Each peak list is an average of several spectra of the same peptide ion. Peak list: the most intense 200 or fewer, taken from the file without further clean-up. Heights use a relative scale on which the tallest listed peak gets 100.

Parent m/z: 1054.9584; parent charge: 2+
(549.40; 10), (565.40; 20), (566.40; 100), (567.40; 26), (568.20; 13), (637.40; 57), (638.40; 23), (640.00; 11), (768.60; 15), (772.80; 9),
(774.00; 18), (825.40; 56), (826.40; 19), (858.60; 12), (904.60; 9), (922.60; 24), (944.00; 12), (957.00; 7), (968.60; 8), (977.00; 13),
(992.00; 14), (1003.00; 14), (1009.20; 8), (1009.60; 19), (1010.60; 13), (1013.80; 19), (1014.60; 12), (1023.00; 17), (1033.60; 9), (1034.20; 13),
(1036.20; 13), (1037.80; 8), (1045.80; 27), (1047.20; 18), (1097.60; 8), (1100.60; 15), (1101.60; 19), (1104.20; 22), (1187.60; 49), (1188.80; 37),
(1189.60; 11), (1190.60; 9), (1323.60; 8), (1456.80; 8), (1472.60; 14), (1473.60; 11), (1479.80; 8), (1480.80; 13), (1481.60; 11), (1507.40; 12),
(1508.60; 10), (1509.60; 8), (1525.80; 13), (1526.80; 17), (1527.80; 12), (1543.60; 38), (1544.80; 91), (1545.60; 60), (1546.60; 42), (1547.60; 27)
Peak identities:
566.40	y4
637.40	y5 +A
768.60	y6 +M
825.40	y7 +G
1013.80	y9 +GM
1100.60	y10 +S
1187.60	y11 +S
1544.80	y14 +PM[+15.9949]I
565.40	b5
922.60	b8 +PM[+15.9949]I
1009.60	b9 +S
1472.60	b14
1543.60	b15 +A
549.40	y4-NH3
904.60	b8-H2O
1323.60	b13-H2O
1525.80	b15-H2O
1526.80	y14-H2O or b15-NH3
567.40	y4 M+1
638.40	y5 M+1
826.40	y7 M+1
1010.60	b9 M+1
1473.60	b14 M+1
First choice: SAM[+15.9949]MQPM[+15.9949]ISSGMGMAPFFR (55%); or SAMM[+15.9949]QPM[+15.9949]ISSGMGMAPFFR (35%)
The fragments leave the site open.

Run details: The biological source of the sample is Danio rerio. The method of fragmentation was CID. Fragments were measured at unit resolution, so match them within 0.5 m/z.